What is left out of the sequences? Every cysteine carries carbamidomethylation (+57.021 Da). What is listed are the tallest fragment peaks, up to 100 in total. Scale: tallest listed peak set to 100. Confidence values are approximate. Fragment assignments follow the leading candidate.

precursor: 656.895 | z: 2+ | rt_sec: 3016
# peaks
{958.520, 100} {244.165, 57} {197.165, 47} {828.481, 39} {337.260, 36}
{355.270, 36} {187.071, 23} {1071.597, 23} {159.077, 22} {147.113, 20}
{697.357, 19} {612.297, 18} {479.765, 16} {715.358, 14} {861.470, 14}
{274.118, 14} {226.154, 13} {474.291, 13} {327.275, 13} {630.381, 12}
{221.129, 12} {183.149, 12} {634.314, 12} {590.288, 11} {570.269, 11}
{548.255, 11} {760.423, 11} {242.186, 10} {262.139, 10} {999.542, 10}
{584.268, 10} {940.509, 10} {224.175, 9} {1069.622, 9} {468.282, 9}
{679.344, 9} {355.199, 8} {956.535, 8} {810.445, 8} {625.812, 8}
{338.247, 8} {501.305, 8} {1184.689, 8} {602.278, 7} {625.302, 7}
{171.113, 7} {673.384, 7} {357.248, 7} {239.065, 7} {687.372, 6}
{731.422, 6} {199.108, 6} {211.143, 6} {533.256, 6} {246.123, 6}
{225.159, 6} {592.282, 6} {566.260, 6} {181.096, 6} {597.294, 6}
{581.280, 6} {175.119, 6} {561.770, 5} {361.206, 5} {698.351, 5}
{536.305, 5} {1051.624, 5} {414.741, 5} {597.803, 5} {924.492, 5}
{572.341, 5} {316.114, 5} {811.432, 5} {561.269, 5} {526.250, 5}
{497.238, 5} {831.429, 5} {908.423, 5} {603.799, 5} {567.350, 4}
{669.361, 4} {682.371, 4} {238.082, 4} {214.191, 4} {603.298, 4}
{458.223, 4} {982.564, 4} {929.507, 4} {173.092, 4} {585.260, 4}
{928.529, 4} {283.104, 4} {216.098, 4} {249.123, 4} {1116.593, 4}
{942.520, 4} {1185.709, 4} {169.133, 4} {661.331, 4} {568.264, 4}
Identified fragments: 147.113 y1 +K | 244.165 y2 +P | 357.248 y3 +L | 501.305 y5 +GS | 572.341 y6 +A | 673.384 y7 +T | 760.423 y8 +S | 861.470 y9 +T | 958.520 y10 +P | 479.765 y10++ | 1071.597 y11 +L | 536.305 y11++ | 1184.689 y12 +L | 242.186 b2 +KL | 355.270 b3 +L | 956.535 b10 | 1069.622 b11 +L | 226.154 y2-H2O | 940.509 y10-H2O | 224.175 b2-H2O | 225.159 b2-NH3 | 337.260 b3-H2O | 338.247 b3-NH3 | 1051.624 b11-H2O | 214.191 a2 | 327.275 a3 | 171.113 int. PT-CO | 173.092 int. TA | 181.096 int. PT-H2O | 183.149 int. LP-CO | 199.108 int. PT | 211.143 int. LP | 216.098 int. AGS | 355.199 int. GSLP | 458.223 int. PTSTA
Best hit: KLLPTSTAGSLPK [near certain]
Theoretical neutral mass: 1311.7762 Da
Explained intensity: 48%
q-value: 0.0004
Source protein: 5-methyltetrahydropteroyltriglutamate-homocysteine methyltransferase (metE, Q1LD42)
Protein positions: 3-15
Organism: Cupriavidus metallidurans
Residues the ladder does not order: G9-S10

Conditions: Organism of origin: Cupriavidus metallidurans CH34. Experimental condition: medium: Tris-buffered mineral salt medium with sodium gluconate. Protease used: trypsin. Run on Orbitrap Exploris 480, fragmented with HCD.